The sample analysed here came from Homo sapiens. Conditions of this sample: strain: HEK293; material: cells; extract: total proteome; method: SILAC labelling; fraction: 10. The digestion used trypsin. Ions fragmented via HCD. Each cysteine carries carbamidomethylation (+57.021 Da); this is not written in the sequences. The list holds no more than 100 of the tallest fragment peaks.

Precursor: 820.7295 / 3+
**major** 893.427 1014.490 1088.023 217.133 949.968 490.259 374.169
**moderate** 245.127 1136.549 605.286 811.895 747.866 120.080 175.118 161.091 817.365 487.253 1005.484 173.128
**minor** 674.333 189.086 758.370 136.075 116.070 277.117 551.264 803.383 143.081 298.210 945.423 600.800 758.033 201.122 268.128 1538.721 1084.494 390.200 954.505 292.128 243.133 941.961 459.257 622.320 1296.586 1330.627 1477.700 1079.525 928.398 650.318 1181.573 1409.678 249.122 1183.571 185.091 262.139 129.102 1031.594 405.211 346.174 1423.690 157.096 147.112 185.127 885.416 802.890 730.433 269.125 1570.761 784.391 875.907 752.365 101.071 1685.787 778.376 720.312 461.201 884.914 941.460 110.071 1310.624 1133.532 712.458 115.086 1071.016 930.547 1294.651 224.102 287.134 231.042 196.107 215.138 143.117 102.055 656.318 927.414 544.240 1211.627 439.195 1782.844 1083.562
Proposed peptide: TSPFELYQFFVRQPDDSVER
Probability correct: 0.99
Mods: none; Calculated mass: 2459.1757 Da; Share of listed intensity explained: 85%; Taxon: Homo sapiens; Order not fixed by the main ion series: T1-S2, S17-E19
Ion assignments: immonium Q 101.071; immonium E 102.055; immonium F 120.080; immonium Y 136.075; SP-CO internal 157.096; a2 161.091; y1 175.118; SP internal 185.091; b2 189.086; EL-CO internal 215.138; PF-CO internal 217.133; EL internal 243.133; PF internal 245.127; FE-CO internal 249.122; b3-H2O 268.128; FE internal 277.117; y2-NH3 287.134; YQ internal 292.128; PFE internal 374.169; FEL internal 390.200; LYQ internal 405.211; YQF internal 439.195; SPFE internal 461.201; PFEL internal 487.253; y4 490.259; b5-H2O 544.240; y9 2+ 551.264; y10 2+ 600.800; y5 605.286; PFELY internal 650.318; y11 2+ 674.333; y6 720.312; y12 2+ 747.866; y18 3+ 758.033; y18 3+ isotope 758.370; PFELYQ internal 778.376; y13-H2O 2+ 802.890; y13-NH3 2+ 803.383; y13 2+ 811.895; y7 817.365; y14-NH3 2+ 884.914; y14-NH3 2+ isotope 885.416; y14 2+ 893.427; y8-H2O 927.414; y8-NH3 928.398; y15-NH3 2+ 941.460; y15-NH3 2+ isotope 941.961; y8 945.423; y15 2+ 949.968; y16-H2O 2+ 1005.484; y16 2+ 1014.490; y9-NH3 1084.494; y17 2+ 1088.023; y18 2+ 1136.549; y10-NH3 1183.571; y11-NH3 1330.627; y12-NH3 1477.700